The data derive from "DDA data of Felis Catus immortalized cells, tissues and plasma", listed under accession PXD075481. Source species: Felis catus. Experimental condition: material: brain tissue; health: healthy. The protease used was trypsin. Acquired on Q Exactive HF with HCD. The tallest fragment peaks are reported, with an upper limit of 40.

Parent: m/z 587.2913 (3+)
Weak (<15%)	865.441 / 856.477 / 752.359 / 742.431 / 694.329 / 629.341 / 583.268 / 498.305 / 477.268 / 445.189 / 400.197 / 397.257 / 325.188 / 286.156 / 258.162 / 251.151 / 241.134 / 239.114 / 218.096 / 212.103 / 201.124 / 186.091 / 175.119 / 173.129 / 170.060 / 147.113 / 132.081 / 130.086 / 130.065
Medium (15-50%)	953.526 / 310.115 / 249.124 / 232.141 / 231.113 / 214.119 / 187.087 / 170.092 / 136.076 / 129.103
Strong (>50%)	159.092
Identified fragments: 147.11 = y(1) +K; 397.26 = y(3) +HL; 498.31 = y(4) +T; 629.34 = y(5) +M; 742.43 = y(6) +L; 856.48 = y(7) +N; 953.53 = y(8) +P; 477.27 = y(8)^2+; 129.10 = y(1)-H2O; 130.09 = y(1)-NH3; 445.19 = b(3)-H2O; 249.12 = a(2); 212.10 = int(PN); 214.12 = int(VN); 239.11 = int(TH); 251.15 = int(HL); 258.16 = int(WV-CO); 286.16 = int(WV); 325.19 = int(PNL); 400.20 = int(WVN); 159.09 = immonium W
First choice: EFWVNMPNLMTHLK
ID confidence: 99%
Other possibilities: none close
PTMs: none
Formula: C81H122N20O20S2
Explained intensity: 58%
Bond coverage: 7 of 13
Taxon: Felis catus
Measured neutral mass: 1758.852 Da
Order not fixed by the main ion series: E1-M6, H12-L13